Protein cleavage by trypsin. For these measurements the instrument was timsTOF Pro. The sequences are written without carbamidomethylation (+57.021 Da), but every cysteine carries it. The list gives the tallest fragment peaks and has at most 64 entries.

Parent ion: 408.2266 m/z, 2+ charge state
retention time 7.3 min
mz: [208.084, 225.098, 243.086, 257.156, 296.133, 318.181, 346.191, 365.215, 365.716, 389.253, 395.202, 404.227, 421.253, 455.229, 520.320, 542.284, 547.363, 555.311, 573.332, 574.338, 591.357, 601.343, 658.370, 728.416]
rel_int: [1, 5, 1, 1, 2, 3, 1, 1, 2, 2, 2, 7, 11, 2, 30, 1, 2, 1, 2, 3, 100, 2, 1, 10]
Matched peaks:
225.098,b2
296.133,b3
520.320,y4
574.338,y5-NH3
591.357,y5
728.416,y6
Peptide: SHALM[Oxidation]LK (moderate, 75%)
Observed mass: 814.439 Da